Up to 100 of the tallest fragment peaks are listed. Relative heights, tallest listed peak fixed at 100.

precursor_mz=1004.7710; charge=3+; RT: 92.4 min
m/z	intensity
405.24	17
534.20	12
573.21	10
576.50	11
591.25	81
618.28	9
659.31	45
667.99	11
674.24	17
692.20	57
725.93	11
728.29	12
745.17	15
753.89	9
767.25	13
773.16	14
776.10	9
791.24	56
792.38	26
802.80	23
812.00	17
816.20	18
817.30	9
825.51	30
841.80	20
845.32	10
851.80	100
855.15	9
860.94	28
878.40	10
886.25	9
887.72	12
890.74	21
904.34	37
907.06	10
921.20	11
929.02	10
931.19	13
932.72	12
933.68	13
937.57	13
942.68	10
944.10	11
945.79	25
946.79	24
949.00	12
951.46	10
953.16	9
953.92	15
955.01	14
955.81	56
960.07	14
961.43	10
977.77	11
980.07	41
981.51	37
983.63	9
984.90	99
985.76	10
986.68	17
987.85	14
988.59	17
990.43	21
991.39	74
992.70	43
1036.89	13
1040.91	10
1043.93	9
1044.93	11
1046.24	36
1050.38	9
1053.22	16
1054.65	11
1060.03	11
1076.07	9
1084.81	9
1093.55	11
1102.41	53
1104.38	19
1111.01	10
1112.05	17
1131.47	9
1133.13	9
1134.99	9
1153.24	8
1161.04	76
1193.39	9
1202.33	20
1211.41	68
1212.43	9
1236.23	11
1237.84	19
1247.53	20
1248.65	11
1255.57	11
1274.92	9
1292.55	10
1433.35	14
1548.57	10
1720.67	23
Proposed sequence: [TMT6plex]-DNSIS[Phospho]PES[Phospho]DVDTASTISLVTGETER
Probability correct: 80%
Alternative assignments: [TMT6plex]-DNS[Phospho]IS[Phospho]PESDVDTASTISLVTGETER, 5%; [TMT6plex]-DNS[Phospho]ISPES[Phospho]DVDTASTISLVTGETER, 5%
From protein: Centrosomal protein of 170 kDa (CEP170, Q5SW79)
Precursor neutral mass: 3011.291 Da
Fragment matches (top candidate): 851.80 -> b13-H2O++, 591.25 -> y5, 1161.04 -> b19++, 991.39 -> y9, 1211.41 -> b20++, 692.20 -> y6, 791.24 -> y7, 1102.41 -> b18-H2O++, 659.31 -> b4, 904.34 -> y8, 825.51 -> b12++, 860.94 -> b13++, 792.38 -> y7 13C, 945.79 -> b15-H2O++, 1202.33 -> b8-NH3 or b20-H2O++, 1104.38 -> y10, 1112.05 -> b19-H3PO4++, 812.00 -> b13-H3PO4++, 674.24 -> y6-H2O, 405.24 -> y3, 1433.35 -> b10, 728.29 -> b5-H3PO4, 534.20 -> y4, 1255.57 -> b22-H3PO4++, 573.21 -> y5-H2O, 1292.55 -> y12, 1548.57 -> b11

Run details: This sample is of Homo sapiens origin. Experimental condition: strain: HEK293T; material: cells; extract: phosphopeptide enrichment (Fe-NTA); fraction: 3. Proteins were cut into peptides with trypsin. Fragmentation: CID; instrument: Orbitrap Fusion Lumos. Fragments were measured at unit resolution, so match them within 0.5 m/z.